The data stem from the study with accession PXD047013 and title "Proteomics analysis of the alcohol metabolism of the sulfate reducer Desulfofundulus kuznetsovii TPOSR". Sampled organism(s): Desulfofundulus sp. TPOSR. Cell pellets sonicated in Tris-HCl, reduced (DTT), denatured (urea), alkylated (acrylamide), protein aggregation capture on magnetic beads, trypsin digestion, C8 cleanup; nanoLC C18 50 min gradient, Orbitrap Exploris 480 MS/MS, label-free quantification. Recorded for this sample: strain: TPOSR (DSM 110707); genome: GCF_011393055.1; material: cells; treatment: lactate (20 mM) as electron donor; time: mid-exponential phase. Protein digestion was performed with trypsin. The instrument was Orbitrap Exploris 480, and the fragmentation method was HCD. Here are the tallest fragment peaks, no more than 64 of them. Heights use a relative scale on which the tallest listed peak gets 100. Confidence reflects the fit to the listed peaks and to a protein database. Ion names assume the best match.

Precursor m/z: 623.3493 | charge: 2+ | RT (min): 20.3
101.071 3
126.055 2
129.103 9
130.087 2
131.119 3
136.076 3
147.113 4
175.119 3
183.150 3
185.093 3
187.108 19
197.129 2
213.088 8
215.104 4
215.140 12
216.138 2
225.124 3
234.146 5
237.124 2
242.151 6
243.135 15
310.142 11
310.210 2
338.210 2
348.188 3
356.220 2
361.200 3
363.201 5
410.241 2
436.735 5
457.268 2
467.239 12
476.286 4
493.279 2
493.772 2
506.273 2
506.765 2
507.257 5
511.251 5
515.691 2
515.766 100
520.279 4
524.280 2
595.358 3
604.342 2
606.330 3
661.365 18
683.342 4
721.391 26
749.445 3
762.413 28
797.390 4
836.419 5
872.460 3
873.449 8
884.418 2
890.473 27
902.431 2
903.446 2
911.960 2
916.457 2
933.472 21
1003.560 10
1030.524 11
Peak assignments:
  175.119 y1 +R
  363.201 y3 +ST
  476.286 y4 +L
  604.342 y5 +Q
  661.365 y6 +G
  762.413 y7 +T
  890.473 y8 +Q
  1003.560 y9 +I
  243.135 b2 +EL
  356.220 b3 +I
  872.460 y8-H2O
  873.449 y8-NH3
  436.735 y8-H2O++
  493.279 y9-H2O++
  493.772 y9-NH3++
  225.124 b2-H2O
  338.210 b3-H2O
  215.140 a2
  101.071 imm(Q)
Top candidate: ELIQTGQLSTR
Match probability: 0.99
Theoretical neutral mass: 1244.6725 Da; Precursor mass error: +9.3 ppm; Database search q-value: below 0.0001; Protein match: UvrABC system protein C (uvrC, A0A1M6C3B0); Position in protein: 461-471; Measured neutral mass: 1244.684 Da; Order taken from the database: E1-L2, S9-T10
Looks chimeric with: DVPPDPIYNSK (2+), giving y1 147.113, b2 215.104, y2 234.146, y3 348.188, y4 511.251, y6 721.391, y7 836.419, y8 933.472, y9 1030.524